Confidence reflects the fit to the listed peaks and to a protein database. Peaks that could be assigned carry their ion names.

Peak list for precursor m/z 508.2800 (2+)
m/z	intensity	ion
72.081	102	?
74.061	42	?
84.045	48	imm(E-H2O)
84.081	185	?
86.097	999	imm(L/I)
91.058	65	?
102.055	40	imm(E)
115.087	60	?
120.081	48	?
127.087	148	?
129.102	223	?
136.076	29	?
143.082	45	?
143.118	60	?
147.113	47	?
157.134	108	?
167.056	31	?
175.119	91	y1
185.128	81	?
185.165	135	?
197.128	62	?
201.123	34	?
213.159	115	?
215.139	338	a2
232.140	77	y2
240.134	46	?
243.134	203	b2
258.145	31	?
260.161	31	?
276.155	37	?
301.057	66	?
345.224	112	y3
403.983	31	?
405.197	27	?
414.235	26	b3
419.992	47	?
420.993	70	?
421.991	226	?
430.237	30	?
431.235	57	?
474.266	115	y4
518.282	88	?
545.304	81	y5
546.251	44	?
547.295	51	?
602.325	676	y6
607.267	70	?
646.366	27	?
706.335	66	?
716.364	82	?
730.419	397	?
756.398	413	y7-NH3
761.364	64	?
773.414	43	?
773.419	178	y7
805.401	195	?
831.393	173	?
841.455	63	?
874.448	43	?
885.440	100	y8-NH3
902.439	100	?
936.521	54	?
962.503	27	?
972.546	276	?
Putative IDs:
* LEK(carb)GAELGR	90%
Mods: carbamylation on K3
Chemical formula: C42H74N14O15
Share of listed intensity explained: 46%
Backbone bonds with an ion: 7 of 8
From protein: Phosphatidylserine decarboxylase proenzyme (psd, Q9HUK8)
Taxon: Pseudomonas aeruginosa
Order taken from the database: L1-E2

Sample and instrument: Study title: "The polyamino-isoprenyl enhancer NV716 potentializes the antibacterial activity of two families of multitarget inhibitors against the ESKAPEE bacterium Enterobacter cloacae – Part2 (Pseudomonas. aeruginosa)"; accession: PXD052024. Sample origin: Pseudomonas aeruginosa BWHPSA046. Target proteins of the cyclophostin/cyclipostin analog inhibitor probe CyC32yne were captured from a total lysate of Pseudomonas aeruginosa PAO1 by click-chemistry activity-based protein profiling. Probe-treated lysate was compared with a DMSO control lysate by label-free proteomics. Sample details: strain: PAO1; material: total cell lysate; extract: streptavidin enrichment of desthiobiotin-clicked proteins. Protein cleavage by trypsin. Run on Q Exactive Plus. These are deconvoluted peaks, so an ion of higher charge, the precursor included, can appear at its 1+ m/z.